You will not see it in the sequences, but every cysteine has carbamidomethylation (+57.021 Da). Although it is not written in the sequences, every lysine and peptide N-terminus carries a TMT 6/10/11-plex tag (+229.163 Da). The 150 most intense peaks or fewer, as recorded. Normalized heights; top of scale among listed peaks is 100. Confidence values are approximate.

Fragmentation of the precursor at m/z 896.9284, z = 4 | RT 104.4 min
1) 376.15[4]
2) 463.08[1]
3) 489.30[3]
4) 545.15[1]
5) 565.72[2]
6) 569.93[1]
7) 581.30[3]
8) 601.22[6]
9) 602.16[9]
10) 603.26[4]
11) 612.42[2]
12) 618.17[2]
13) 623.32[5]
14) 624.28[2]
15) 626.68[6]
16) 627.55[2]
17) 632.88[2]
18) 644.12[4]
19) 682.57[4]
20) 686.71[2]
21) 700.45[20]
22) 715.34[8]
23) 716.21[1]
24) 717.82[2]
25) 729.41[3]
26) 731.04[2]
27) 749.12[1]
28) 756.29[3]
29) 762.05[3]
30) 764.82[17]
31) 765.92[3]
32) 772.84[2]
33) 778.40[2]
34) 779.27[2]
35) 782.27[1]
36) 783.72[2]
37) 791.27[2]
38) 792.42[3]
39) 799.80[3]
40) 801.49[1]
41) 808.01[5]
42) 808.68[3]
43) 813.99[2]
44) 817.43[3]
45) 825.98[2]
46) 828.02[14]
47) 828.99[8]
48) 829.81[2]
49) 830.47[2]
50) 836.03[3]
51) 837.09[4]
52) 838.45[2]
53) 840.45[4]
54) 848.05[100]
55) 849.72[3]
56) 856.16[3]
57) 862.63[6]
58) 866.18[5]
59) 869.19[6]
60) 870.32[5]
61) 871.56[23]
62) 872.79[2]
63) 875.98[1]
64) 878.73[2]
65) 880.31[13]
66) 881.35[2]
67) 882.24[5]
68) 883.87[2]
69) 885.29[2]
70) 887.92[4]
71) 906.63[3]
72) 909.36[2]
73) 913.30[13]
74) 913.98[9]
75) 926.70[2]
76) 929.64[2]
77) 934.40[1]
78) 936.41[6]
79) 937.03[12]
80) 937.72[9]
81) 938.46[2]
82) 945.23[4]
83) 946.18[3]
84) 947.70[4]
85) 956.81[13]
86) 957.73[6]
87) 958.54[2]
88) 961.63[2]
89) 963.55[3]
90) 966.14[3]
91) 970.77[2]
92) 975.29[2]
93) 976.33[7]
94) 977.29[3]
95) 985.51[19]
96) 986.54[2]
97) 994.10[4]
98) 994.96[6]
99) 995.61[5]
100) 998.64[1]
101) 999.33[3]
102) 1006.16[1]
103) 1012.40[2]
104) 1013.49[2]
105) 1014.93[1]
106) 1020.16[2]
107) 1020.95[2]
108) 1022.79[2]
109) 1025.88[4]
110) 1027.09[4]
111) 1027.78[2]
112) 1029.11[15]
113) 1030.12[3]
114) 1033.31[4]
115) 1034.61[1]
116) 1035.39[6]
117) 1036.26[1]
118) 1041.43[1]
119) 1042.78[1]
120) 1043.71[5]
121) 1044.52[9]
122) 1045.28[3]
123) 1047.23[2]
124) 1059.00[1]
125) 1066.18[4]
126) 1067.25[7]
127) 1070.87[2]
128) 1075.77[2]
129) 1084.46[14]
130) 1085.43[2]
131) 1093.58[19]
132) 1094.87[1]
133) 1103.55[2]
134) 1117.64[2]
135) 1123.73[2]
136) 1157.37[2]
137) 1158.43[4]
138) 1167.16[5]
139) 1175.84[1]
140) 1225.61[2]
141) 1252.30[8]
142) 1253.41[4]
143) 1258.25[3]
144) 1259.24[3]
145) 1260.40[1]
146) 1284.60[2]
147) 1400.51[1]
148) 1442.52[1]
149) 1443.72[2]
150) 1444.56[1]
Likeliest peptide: VSEVFDCWFESGSMPYAQVHYPFESK, 99%
Modifications: only the fixed ones; Chemical formula: C160[13C]8H236N34[15N]2O47S2; Theoretical neutral mass: 3583.6834 Da; Error: +0.3 ppm; Explained intensity: 39%; Bond coverage: 6 of 25; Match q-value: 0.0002; Organism: Mus musculus
Peaks accounted for:
376.15	y1
848.05	y12++
913.30	y13++
956.81	y14++
1029.11	y16++
1093.58	y17++
700.45	b9++
764.82	b10++
880.31	b13++
1084.46	y17-H2O++
871.56	b13-H2O++
937.03	b14-H2O++
985.51	y15++ or b15-H2O++

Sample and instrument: The sample is from Mus musculus. Digestion enzyme: trypsin. Spectra were acquired by CID fragmentation. MS2 resolution: low (0.5 m/z tolerance).